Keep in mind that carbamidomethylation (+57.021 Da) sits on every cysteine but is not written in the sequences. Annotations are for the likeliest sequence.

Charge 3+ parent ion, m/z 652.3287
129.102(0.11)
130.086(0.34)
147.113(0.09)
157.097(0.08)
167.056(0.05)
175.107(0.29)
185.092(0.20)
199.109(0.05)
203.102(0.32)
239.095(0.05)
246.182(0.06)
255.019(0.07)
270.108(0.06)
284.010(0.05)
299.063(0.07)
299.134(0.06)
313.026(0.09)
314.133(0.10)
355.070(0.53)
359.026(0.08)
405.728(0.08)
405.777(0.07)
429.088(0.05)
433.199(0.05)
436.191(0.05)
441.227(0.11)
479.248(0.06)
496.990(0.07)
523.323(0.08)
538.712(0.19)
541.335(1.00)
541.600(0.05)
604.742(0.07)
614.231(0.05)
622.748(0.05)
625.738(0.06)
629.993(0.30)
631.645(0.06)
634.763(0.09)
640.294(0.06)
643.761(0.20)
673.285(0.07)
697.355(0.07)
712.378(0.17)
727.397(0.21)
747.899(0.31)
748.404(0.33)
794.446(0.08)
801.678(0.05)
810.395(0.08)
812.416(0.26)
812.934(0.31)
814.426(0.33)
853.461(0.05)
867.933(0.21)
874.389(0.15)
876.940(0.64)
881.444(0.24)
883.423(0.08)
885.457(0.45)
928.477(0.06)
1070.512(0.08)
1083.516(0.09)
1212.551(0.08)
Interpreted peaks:
147.113,y1
246.182,y2
541.335,y5
727.397,y7
814.426,y8
885.457,y9
712.378,y14++
747.899,y15++
812.416,y16++
876.940,y17++
203.102,b2
874.389,b8
1070.512,b10
129.102,y1-H2O
130.086,y1-NH3
523.323,y5-H2O
867.933,y17-H2O++
185.092,b2-H2O
314.133,b3-H2O
175.107,a2
199.109,int. PT
748.404,y15++ iso1
Best hit: TTEEAGREPVASGEPPTVK - secure
Modified residues: none
Precursor error: -0.0 ppm
Share of listed intensity explained: 58%
Bond coverage: 11 of 18
Protein match: Beta-taxilin (TXLNB, Q8N3L3)
Organism: Homo sapiens
Observed mass: 1953.964 Da
Residues whose order the peaks leave open: G6-E8, P9-V10, G13-E14, P15-T17

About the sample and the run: Sample: Homo sapiens. Fragmentation | HCD.